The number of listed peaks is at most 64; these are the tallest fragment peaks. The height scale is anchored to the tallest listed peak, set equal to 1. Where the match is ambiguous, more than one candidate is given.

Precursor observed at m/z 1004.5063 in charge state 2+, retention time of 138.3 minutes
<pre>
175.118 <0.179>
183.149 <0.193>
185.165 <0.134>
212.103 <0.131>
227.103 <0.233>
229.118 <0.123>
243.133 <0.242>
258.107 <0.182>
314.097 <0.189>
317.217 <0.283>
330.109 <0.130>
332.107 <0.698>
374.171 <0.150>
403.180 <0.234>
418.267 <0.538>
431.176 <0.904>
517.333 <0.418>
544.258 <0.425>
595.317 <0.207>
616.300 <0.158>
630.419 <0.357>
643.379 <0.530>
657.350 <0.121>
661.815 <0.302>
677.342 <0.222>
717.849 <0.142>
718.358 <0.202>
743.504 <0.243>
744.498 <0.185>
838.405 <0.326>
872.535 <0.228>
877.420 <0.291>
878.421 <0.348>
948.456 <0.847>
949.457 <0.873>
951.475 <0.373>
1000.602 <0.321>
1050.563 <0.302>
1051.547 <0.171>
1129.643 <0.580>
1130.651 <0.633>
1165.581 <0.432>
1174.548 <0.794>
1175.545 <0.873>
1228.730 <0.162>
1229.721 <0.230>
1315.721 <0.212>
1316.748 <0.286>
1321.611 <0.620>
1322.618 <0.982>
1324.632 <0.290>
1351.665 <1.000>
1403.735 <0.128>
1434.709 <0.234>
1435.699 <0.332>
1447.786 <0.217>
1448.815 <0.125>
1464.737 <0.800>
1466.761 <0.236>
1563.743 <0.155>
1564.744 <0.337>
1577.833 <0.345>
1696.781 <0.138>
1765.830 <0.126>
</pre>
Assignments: 175.12 = y1 +R, 595.32 = y5, 838.41 = y7 +NE, 951.48 = y8 +I, 1050.56 = y9 +V, 1165.58 = y10 +D, 1351.67 = y11 +W, 1464.74 = y12 +I, 1577.83 = y13 +I, 332.11 = b3 +DTD, 431.18 = b4 +V, 544.26 = b5 +I, 657.35 = b6 +I, 314.10 = b3-H2O, 403.18 = a4
Peptide call: DTDVIIWDVINESGLYR (99%)
Formula: C90H138N22O30
Matched intensity: 29%
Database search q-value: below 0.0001
Neutral mass: 2006.998 Da

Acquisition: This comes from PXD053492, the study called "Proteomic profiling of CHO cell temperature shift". Species of origin: Cricetulus griseus. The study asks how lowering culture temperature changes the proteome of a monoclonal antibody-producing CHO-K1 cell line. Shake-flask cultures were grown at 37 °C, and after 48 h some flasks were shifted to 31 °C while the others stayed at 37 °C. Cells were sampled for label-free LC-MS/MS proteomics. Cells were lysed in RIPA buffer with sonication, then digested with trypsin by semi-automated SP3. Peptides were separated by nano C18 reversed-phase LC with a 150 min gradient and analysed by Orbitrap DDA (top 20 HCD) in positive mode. Sample conditions: strain: CHO-K1 (monoclonal antibody producing); material: cells; medium: SFM-II; treatment: temperature shift to 31 °C. The digest was prepared with trypsin. Instrument used: Orbitrap Eclipse. Fragmentation used: HCD.